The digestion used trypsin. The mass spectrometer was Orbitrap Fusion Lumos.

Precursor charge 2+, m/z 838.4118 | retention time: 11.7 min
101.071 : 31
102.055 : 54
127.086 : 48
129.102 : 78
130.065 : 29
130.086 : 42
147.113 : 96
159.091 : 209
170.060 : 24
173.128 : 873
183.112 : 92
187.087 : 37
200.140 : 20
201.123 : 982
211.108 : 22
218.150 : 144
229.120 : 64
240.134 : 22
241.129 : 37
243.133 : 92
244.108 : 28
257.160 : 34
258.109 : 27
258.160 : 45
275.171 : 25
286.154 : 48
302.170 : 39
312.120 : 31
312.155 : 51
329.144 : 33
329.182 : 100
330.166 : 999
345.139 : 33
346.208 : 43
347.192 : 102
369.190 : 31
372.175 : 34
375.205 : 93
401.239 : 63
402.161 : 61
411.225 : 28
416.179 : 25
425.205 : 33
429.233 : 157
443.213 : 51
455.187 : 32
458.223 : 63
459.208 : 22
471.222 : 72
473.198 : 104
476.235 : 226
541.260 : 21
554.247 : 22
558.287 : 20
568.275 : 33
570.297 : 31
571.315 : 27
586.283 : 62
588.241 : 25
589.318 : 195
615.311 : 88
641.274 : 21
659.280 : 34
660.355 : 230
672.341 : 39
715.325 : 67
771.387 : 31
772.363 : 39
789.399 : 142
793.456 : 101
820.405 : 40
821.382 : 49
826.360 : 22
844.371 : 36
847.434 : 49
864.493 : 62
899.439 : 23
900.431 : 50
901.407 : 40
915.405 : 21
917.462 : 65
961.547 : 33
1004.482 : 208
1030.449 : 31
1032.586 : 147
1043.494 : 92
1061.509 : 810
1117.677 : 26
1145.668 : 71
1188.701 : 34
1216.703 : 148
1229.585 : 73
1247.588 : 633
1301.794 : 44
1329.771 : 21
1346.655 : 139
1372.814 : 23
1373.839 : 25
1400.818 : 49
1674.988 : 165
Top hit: SLEVWGSQEALEEAK, high, 99%
Mods: none | Molecular formula: C73H114N18O27 | Error: -0.6 ppm | Explained intensity: 77% | Backbone bonds with an ion: 13 of 14 | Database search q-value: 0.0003 | Observed mass: 1674.809 Da | Order not fixed by the main ion series: S1-L2
Fragment matches: imm(Q) (101.071), imm(E) (102.055), y1-H2O (129.102), y1-NH3 (130.086), y1 (147.113), imm(W) (159.091), a2 (173.128), b2-H2O (183.112), y2-H2O (200.140), b2 (201.123), internal EV-H2O (211.108), y2 (218.150), internal EV (229.120), internal LE (243.133), internal WG (244.108), internal QE (258.109), internal VW-CO (258.160), internal VW (286.154), a3 (302.170), b3-H2O (312.155), internal QEA (329.144), y3-H2O (329.182), b3 (330.166), internal SQE (345.139), y3 (347.192), internal LEE (372.175), a4 (401.239), internal GSQE (402.161), b4-H2O (411.225), internal SQEA (416.179), b4 (429.233), internal EALE (443.213), y4-H2O (458.223), y4-NH3 (459.208), y4 (476.235), y5 (589.318), b5 (615.311), y6 (660.355), y7-H2O (771.387), y7 (789.399), y8-H2O (899.439), y8-NH3 (900.431), y8 (917.462), y9 (1004.482), y10-H2O (1043.494), y10 (1061.509), y11-H2O (1229.585), y11 (1247.588), y12 (1346.655)